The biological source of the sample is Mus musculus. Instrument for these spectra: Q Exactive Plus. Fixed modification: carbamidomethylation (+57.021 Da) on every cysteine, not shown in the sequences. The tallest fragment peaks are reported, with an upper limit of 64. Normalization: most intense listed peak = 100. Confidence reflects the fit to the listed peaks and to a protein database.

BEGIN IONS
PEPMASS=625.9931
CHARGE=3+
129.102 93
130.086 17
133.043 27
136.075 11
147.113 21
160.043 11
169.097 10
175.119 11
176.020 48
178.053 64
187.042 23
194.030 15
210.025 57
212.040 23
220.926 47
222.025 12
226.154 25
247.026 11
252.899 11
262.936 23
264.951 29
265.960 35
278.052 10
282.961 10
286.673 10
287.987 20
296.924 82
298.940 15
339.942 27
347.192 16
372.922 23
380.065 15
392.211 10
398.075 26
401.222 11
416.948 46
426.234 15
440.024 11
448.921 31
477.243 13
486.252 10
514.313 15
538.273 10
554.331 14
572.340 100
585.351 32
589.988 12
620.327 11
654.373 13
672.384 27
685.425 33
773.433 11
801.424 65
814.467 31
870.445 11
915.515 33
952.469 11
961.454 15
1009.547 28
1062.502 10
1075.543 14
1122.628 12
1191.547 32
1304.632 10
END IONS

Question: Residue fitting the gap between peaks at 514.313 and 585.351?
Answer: The observed gap, 71.038, agrees with the residue mass of alanine (A), 71.037.

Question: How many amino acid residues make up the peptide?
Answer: Its length is 16 residues.

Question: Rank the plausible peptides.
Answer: RPFLASECTELPKAEK (prob. 99%)

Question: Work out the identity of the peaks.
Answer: {"y_1-H2O": 129.102, "y_1-NH3": 130.086, "imm. C(cam)": 133.043, "y_1": 147.113, "y_5^2": 286.673, "y_3": 347.192, "b_7-H2O^2": 392.211, "PKAE internal": 426.234, "b_4": 514.313, "y_9^2": 538.273, "y_5-H2O": 554.331, "y_5": 572.340, "b_5": 585.351, "b_6-H2O": 654.373, "b_6": 672.384, "y_6": 685.425, "a_7": 773.433, "b_7": 801.424, "y_7": 814.467, "y_8": 915.515, "b_8": 961.454, "b_9": 1062.502, "y_9": 1075.543, "b_10": 1191.547, "b_11": 1304.632}

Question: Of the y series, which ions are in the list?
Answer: y1, y3, y5, y6, y7, y8 and y9.

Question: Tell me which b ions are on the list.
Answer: b4, b5, b6, b7, b8, b9, b10 and b11.

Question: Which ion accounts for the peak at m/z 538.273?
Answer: The annotation at m/z 538.273 is y_9^2, which stands for the last 9 residues (CTELPKAEK), charge 2+.